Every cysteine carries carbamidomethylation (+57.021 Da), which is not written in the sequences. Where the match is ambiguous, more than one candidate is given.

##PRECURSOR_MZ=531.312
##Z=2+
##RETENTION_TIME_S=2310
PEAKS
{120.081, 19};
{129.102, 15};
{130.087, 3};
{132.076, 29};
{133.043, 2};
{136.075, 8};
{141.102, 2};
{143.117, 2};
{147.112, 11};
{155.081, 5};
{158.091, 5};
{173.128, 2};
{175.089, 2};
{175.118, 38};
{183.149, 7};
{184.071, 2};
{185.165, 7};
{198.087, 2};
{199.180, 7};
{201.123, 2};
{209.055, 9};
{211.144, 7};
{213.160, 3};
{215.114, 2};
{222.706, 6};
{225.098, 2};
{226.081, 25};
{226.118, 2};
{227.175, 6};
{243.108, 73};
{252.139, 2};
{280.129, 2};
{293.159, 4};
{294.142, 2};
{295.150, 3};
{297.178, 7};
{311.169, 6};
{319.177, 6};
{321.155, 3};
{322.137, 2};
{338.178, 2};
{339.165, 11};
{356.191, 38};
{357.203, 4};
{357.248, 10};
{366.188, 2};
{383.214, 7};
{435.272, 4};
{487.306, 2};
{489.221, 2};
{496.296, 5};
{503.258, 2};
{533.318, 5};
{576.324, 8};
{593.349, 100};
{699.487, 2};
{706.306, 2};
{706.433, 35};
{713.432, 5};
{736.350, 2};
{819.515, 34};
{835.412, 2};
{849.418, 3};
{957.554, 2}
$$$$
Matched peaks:
ion	m/z
y1 +R	175.118
y3 +AH	383.214
y4 +L	496.296
y5 +P	593.349
y5++	297.178
y6 +L	706.433
y7 +L	819.515
b2 +NQ	243.108
b3 +L	356.191
y1-NH3	158.091
y2-NH3	295.150
y3-NH3	366.188
y5-NH3	576.324
b2-H2O	225.098
b2-NH3	226.081
b3-H2O	338.178
b3-NH3	339.165
a2	215.114
internal-LP-CO	183.149
internal-LL-CO	199.180
internal-LP	211.144
internal-LL	227.175
Top hit: NQLLPLAHR
Posterior probability: 0.99
Runners-up: none found
Modifications: none | Formula: C47H80N16O12 | Theoretical neutral mass: 1060.6142 Da | Matched intensity: 67% | Taxon: Mus musculus | Residues the ladder does not order: N1-Q2, A7-H8

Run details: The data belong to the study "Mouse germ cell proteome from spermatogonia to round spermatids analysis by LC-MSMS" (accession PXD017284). The sample comes from Mus musculus. The sample: material: male germ cells; fraction: fraction 5. enzyme=trypsin. Run on Q Exactive HF, fragmented with HCD.